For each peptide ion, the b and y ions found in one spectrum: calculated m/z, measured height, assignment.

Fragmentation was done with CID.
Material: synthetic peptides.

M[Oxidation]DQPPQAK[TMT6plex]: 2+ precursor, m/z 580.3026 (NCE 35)
263.070|14 = b2
336.716|8 = y4++
376.276|21 = y1
385.242|85 = y5++
391.128|60 = b3
447.313|12 = y2
449.271|11 = y6++
488.181|4 = b4
506.785|1 = y7++
672.424|12 = y4
713.292|5 = b6
769.477|100 = y5
784.329|11 = b7

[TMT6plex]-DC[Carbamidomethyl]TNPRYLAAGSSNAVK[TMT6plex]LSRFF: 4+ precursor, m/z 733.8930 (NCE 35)
313.155|2 = y2
342.881|2 = y6+++
345.197|21 = b1
469.256|5 = y3
487.240|19 = b6++
505.228|2 = b2
513.819|5 = y6++
538.305|2 = y13+++
556.288|9 = y4
561.984|5 = y14+++
563.353|7 = y7++
568.771|7 = b7++
598.871|9 = y8++
599.679|5 = y15+++
606.275|7 = b3
625.313|9 = b8++
654.033|7 = y16+++
655.893|86 = y9++
660.832|28 = b9++
669.372|19 = y5
696.351|12 = b10++
699.409|16 = y10++
706.067|7 = y17+++
720.318|40 = b4
724.861|14 = b11++
738.418|7 = y18+++
742.925|7 = y11++
755.400|56 = b17+++
768.377|16 = b12++
771.435|30 = y12++
776.432|7 = y19+++
793.095|12 = b18+++
806.954|35 = y13++
810.115|9 = y20+++
811.893|16 = b13++
817.371|7 = b5
822.105|23 = b19+++
842.473|42 = y14++
863.458|100 = y21+++
868.915|35 = b14++
874.139|9 = b20+++
899.015|28 = y15++
904.433|33 = b15++
923.162|7 = b21+++
953.968|12 = b16++
980.546|37 = y16++
1026.630|9 = y6
1125.698|5 = y7
1310.778|12 = y9

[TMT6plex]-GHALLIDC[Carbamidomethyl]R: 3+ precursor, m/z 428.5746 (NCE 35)
212.629|9 = b2++
248.147|34 = b3++
282.134|4 = y4++
287.192|3 = b1
304.690|76 = b4++
335.150|66 = y2
338.676|6 = y5++
361.232|86 = b5++
395.218|4 = y6++
417.774|16 = b6++
424.251|2 = b2
450.177|32 = y3
475.287|100 = b7++
495.288|42 = b3
499.266|1 = y8++
555.302|1 = b8++
563.261|65 = y4
608.372|26 = b4
676.345|56 = y5
721.456|6 = b5
789.429|5 = y6

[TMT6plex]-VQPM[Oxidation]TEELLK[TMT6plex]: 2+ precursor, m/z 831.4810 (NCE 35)
329.239|39 = b1
376.276|45 = y1
457.297|100 = b2
489.360|22 = y2
554.350|3 = b3
602.444|27 = y3
603.336|3 = y8++
701.385|5 = b4
731.486|28 = y4
802.433|9 = b5
860.529|16 = y5
931.476|11 = b6
961.577|16 = y6
1060.518|15 = b7
1108.612|4 = y7
1173.602|11 = b8
1205.665|75 = y8
1286.686|24 = b9
1333.724|18 = y9

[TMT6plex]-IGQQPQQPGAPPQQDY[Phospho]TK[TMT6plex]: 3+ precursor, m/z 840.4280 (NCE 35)
594.779|2 = y7++
643.305|100 = y8++
656.393|6 = b4
678.824|3 = y9++
720.353|2 = y3
755.861|38 = y11++
819.890|6 = y12++
881.504|3 = b6
932.446|6 = y14++
1009.563|18 = b7
1188.550|1 = y7
1234.674|27 = b10
1285.603|5 = y8

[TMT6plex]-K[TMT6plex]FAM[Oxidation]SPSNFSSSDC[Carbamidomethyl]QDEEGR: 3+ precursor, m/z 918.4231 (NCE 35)
361.183|13 = y3
367.752|6 = b2++
403.270|17 = b3++
476.788|17 = b4++
490.226|49 = y4
520.304|17 = b5++
568.831|2 = b6++
587.428|19 = b1
605.253|15 = y5
612.347|11 = b7++
669.368|74 = b8++
708.770|4 = y12++
733.311|15 = y6
734.497|15 = b2
742.902|72 = b9++
765.792|2 = y13++
786.418|43 = b10++
805.534|23 = b3
829.934|21 = b11++
857.834|43 = y15++
873.450|19 = b12++
893.342|100 = y7
901.350|13 = y16++
930.964|57 = b13++
952.569|13 = b4
974.868|4 = y17++
1008.369|30 = y8
1010.386|4 = y18++
1010.979|15 = b14++
1039.601|23 = b5
1075.008|9 = b15++
1083.921|4 = y19++
1095.401|49 = y9
1132.522|77 = b16++
1182.433|70 = y10
1197.043|32 = b17++
1223.686|6 = b7
1261.564|47 = b18++
1269.465|96 = y11
1290.075|11 = b19++
1337.729|4 = b8
1416.533|30 = y12
1484.797|4 = b9
1530.576|11 = y13
1617.608|9 = y14
1714.661|19 = y15
1801.693|6 = y16

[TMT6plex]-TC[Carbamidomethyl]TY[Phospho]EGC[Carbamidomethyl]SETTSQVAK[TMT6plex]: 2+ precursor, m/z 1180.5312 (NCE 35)
331.218|6 = b1
376.276|45 = y1
447.313|78 = y2
491.249|13 = b2
546.381|33 = y3
546.809|7 = y8++
590.325|4 = y9++
592.296|11 = b3
670.340|3 = y10++
674.440|31 = y4
761.472|67 = y5
763.372|8 = y12++
835.326|30 = b4
862.520|61 = y6
935.411|16 = y14++
963.567|73 = y7
964.368|100 = b5
1015.426|22 = y15++
1021.390|26 = b6
1092.610|59 = y8
1181.421|1 = b7
1268.453|6 = b8
1339.672|16 = y10
1396.694|93 = y11
1397.495|60 = b9
1498.543|6 = b10
1525.737|27 = y12
1599.591|2 = b11
1768.766|7 = y13
1814.681|10 = b13
1869.814|12 = y14
1913.750|49 = b14
1984.787|50 = b15

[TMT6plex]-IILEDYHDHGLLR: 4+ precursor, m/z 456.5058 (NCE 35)
175.119|2 = y1
283.156|3 = y7+++
288.203|5 = y2
298.187|4 = y5++
337.510|39 = y8+++
343.254|81 = b1
355.701|6 = y6++
375.853|18 = y9+++
401.287|3 = y3
418.867|8 = y10+++
424.230|14 = y7++
474.912|4 = b10+++
494.256|1 = y12+++
505.762|29 = y8++
512.607|2 = b11+++
557.311|5 = b7++
563.275|100 = y9++
569.422|39 = b3
595.367|6 = y5
614.824|4 = b8++
627.797|100 = y10++
683.354|3 = b9++
684.339|19 = y11++
698.465|7 = b4
710.394|3 = y6
711.864|2 = b10++
813.492|12 = b5

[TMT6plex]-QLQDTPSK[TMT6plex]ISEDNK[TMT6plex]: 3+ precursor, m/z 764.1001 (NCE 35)
358.229|13 = b1
376.276|3 = y1
471.313|8 = b2
490.319|38 = y2
599.371|8 = b3
605.346|8 = y3
646.385|5 = y7++
678.898|22 = b8++
689.901|3 = y8++
714.398|71 = b4
734.388|6 = y4
735.440|20 = b9++
738.427|25 = y9++
778.956|5 = b10++
788.951|100 = y10++
815.446|8 = b5
821.420|19 = y5
843.477|14 = b11++
846.464|9 = y11++
900.991|66 = b12++
910.494|5 = y12++
934.504|7 = y6
958.012|9 = b13++
967.036|31 = y13++
999.531|2 = b7
1378.794|1 = y8
1475.847|1 = y9